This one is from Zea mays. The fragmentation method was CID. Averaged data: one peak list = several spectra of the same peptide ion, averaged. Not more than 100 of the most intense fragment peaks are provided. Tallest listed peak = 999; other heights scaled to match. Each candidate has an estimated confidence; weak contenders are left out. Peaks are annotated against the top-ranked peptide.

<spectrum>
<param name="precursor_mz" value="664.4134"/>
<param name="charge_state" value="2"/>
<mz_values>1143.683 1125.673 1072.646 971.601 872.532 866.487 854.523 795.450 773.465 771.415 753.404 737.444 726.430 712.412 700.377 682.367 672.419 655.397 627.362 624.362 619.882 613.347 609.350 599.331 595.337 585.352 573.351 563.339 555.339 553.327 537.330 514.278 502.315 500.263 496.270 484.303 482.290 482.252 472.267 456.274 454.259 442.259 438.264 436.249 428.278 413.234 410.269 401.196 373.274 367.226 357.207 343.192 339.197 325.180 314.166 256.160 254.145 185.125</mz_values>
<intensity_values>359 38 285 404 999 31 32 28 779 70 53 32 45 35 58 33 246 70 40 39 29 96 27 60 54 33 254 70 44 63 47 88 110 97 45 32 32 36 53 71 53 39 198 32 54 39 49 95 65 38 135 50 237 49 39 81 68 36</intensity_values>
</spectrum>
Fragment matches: 373.274: y3 +ILK; 502.315: y4 +E; 573.351: y5 +A; 672.419: y6 +V; 773.465: y7 +T; 872.532: y8 +V; 971.601: y9 +V; 1072.646: y10 +T; 1143.683: y11 +A; 185.125: b2 +AI; 256.160: b3 +A; 357.207: b4 +T; 456.274: b5 +V; 555.339: b6 +V; 484.303: y4-18; 854.523: y8-18; 1125.673: y11-18; 563.339: y11-18^2+; 619.882: y12-18^2+; 339.197: b4-18; 438.264: b5-18; 537.330: b6-18; 737.444: b8-18; 428.278: a5; 655.397: p-18^2+; 314.166: int(AEI); 401.196: int(TVAE); 413.234: int(VAEI)
Putative peptide: AIATVVTVAEILK 0.99
Chemical formula: C61H110N14O18
Calculated monoisotopic mass: 1326.8123 Da
Explained intensity: 77%